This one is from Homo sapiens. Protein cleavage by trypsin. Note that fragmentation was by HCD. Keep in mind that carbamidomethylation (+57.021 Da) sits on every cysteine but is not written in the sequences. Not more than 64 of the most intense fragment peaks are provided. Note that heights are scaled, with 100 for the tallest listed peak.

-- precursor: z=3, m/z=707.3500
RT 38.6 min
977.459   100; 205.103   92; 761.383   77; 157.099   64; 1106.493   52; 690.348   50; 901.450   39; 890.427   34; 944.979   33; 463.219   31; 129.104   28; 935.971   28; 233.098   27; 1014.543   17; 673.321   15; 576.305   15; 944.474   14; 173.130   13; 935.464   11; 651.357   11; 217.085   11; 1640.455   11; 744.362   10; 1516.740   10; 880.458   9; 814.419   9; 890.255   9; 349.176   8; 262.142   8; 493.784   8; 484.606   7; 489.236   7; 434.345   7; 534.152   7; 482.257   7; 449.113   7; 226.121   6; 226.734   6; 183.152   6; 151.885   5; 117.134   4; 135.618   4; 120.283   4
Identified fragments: 977.459 (y(9)); 205.103 (a(2)); 761.383 (y(7)); 1106.493 (y(10)); 690.348 (y(6)); 901.450 (b(8)); 890.427 (y(8)); 463.219 (y(4)); 129.104 (y(1)-H2O); 935.971 (y(17)-NH3(2+)); 233.098 (b(2)); 1014.543 (b(9)); 673.321 (y(6)-NH3); 576.305 (y(5)); 944.474 (y(17)(2+)); 935.464 (y(17)-H2O(2+)); 217.085 (int ES); 744.362 (y(7)-NH3); 1516.740 (y(14)); 814.419 (b(7)); 349.176 (y(3)); 262.142 (y(2)); 489.236 (y(9)(2+))
Call: TMENKPISLESEANLNSDK [0.99]
Modifications: none
Elemental formula: C87H146N24O35S
Calculated monoisotopic mass: 2119.0103 Da
Error: +8.4 ppm
Intensity explained: 75%
Backbone bonds with an ion: 13 of 18
Taxon: Homo sapiens